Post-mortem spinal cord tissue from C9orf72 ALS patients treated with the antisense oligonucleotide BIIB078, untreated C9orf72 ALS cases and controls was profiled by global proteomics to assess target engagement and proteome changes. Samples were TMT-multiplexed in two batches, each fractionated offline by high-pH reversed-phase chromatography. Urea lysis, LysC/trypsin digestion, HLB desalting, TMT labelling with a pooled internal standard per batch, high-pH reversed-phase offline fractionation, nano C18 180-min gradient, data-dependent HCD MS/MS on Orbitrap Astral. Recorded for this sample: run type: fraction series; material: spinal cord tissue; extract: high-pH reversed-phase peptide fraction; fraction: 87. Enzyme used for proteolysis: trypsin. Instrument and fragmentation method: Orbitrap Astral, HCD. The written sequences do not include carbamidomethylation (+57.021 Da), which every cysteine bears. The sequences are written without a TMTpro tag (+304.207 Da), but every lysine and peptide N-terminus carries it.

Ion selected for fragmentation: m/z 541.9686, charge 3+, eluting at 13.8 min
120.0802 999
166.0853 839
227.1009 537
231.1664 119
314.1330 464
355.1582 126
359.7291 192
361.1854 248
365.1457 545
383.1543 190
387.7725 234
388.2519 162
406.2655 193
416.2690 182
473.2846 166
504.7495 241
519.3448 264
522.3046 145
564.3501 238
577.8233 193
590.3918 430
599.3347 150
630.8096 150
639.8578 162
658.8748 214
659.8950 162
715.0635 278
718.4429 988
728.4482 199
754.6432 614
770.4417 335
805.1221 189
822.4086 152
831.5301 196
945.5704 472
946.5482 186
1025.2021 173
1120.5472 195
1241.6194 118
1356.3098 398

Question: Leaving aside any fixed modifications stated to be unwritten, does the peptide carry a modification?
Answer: No, none to report.

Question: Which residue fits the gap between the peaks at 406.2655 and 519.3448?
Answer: The gap amounts to 113.0793; the matching residue is leucine or isoleucine (L/I) at residue mass 113.0841.

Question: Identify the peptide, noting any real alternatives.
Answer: TLAQLNPESSLF
Posterior probability: 99%

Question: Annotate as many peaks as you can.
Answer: 120.0802 [immonium F], 166.0853 [y1], 314.1330 [internal-PES], 406.2655 [b1], 519.3448 [b2], 590.3918 [b3], 718.4429 [b4], 831.5301 [b5], 945.5704 [b6]